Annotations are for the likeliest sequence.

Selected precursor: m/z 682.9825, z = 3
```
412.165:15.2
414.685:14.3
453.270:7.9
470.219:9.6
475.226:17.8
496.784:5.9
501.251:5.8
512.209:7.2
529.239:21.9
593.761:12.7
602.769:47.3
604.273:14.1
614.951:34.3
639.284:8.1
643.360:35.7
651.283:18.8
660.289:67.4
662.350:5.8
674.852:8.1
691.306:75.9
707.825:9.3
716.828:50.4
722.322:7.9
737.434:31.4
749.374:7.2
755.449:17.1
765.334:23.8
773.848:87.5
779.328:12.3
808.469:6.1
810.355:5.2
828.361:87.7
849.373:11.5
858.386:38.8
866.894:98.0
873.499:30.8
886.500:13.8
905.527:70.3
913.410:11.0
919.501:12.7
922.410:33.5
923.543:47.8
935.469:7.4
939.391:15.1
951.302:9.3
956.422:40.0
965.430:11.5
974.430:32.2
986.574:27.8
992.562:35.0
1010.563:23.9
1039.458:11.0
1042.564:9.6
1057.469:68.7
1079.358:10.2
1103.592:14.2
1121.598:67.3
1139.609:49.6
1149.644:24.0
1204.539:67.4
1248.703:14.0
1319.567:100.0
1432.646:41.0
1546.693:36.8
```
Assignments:
y4: 475.226
y5: 604.273
y6: 691.306
y7: 828.361
y7++: 414.685
y8: 956.422
y9: 1057.469
y9++: 529.239
y10: 1204.539
y10++: 602.769
y11: 1319.567
y11++: 660.289
y12: 1432.646
y12++: 716.828
y13: 1546.693
y13++: 773.848
y14++: 866.894
y16++: 974.430
b4: 501.251
y7-H2O: 810.355
y8-NH3: 939.391
y9-H2O: 1039.458
y10-H2O++: 593.761
y11-H2O++: 651.283
y12-H2O++: 707.825
y13-NH3++: 765.334
y14-NH3++: 858.386
y15-NH3++: 922.410
y16-H2O++: 965.430
Sequences that fit:
1. VSQWNLDFTQHSEQGDR | 99%
Calculated mass: 2045.9191 Da
Error: +3.2 ppm
Explained intensity: 62%
Observed mass: 2045.926 Da

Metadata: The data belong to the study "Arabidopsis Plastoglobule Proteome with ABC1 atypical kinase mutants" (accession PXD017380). The sample was sourced from Arabidopsis thaliana. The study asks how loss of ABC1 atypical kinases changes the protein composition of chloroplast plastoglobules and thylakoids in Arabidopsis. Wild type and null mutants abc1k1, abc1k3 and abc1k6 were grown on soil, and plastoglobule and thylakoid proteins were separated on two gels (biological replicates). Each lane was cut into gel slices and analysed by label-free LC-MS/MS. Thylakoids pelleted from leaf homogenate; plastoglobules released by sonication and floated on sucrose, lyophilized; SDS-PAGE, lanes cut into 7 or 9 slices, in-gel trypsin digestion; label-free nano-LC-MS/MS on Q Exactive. The proteins were cleaved with trypsin. The instrument was Q Exactive.